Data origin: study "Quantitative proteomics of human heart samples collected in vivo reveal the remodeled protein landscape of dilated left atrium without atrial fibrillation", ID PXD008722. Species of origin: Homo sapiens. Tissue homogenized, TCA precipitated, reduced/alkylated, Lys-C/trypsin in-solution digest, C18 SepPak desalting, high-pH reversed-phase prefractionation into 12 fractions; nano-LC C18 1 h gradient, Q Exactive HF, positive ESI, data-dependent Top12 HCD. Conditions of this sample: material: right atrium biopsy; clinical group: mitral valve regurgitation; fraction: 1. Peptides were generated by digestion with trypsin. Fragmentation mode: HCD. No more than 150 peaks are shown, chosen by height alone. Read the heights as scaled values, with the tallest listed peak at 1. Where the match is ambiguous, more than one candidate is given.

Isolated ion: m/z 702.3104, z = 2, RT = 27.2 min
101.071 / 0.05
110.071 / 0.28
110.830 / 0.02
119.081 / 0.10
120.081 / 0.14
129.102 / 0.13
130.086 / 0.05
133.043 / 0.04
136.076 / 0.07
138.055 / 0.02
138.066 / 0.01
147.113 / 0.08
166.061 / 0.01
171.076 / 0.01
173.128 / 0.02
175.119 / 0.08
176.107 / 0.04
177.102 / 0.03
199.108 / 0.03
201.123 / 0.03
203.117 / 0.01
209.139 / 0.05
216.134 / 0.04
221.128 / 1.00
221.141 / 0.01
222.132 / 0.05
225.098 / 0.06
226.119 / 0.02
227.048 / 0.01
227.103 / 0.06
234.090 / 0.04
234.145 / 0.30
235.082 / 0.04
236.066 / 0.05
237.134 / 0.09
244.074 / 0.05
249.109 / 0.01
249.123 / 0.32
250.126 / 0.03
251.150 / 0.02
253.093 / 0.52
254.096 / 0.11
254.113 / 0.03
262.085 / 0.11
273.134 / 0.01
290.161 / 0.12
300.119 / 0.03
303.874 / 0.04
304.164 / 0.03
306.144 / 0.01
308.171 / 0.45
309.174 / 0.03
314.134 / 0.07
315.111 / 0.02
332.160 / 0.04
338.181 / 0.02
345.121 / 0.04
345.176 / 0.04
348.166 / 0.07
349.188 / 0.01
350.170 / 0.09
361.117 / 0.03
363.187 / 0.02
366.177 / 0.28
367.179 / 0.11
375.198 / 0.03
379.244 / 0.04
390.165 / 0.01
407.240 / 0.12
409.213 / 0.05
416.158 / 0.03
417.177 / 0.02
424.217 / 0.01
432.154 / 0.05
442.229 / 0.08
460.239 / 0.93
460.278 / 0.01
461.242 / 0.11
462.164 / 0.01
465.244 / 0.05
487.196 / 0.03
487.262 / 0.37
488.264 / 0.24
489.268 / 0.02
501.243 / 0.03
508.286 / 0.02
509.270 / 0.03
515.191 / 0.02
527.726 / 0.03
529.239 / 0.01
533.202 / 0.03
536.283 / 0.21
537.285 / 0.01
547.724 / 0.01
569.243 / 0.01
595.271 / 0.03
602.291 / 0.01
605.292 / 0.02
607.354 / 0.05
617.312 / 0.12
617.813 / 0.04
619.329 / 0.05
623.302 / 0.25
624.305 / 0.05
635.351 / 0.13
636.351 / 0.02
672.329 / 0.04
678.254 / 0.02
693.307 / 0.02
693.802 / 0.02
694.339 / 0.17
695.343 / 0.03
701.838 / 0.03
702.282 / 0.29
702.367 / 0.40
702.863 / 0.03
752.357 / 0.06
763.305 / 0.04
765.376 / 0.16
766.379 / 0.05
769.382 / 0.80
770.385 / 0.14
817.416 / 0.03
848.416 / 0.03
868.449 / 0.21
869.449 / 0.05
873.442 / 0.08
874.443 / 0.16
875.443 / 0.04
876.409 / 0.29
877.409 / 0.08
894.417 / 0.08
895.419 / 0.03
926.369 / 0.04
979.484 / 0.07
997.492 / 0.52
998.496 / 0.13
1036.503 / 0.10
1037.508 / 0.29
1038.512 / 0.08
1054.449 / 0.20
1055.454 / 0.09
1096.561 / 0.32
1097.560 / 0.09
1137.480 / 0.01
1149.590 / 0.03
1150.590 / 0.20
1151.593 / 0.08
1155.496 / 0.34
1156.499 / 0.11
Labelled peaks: y1 = 147.113, y2 = 234.145, y3 = 363.187, y4 = 460.239, y5 = 623.302, y6 = 694.339, y7 = 765.376, y8 = 894.417, y9 = 1054.449, y9 2+ = 527.726, y10 = 1155.496, b2 = 249.123, b3 = 350.170, y1-H2O = 129.102, y1-NH3 = 130.086, y2-H2O = 216.134, y3-H2O = 345.176, y4-H2O = 442.229, y5-H2O = 605.292, y8-H2O = 876.409, y10-H2O = 1137.480, y10-H2O 2+ = 569.243, b3-H2O = 332.160, b7-H2O = 763.305, b8-H2O = 926.369, a2 = 221.128, p-H2O 2+ = 693.307, p-NH3 2+ = 693.802, int. AAY = 306.144, int. PES = 314.134, int. C[Carbamidomethyl]T[Formyl]A = 361.117, int. YPE = 390.165, int. C[Carbamidomethyl]T[Formyl]AA = 432.154, int. TC[Carbamidomethyl]T[Formyl]A = 462.164, imm(F) = 120.081, imm(C(cam)) = 133.043, imm(Y) = 136.076, a2 13C = 222.132, b2 13C = 250.126, y4 13C = 461.242, y5 13C = 624.305, y6 13C = 695.343, y7 13C = 766.379, y8-H2O 13C = 877.409, y8 13C = 895.419, y9 13C = 1055.454, y10 13C = 1156.499
Best match: TFTC[Carbamidomethyl]T[Formyl]AAYPESK 90%
Modified residues: carbamidomethylation on C4 and formylation on T5
Molecular formula: C61H90N14O22S
Calculated mass: 1402.6075 Da
Precursor mass error: -0.9 ppm
Cleavages seen: 10 of 11
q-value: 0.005
Protein match: Immunoglobulin heavy constant alpha 1 (IGHA1, P01876)
Location: 201-212
Observed mass: 1402.606 Da
Residues the ladder does not order: T1-F2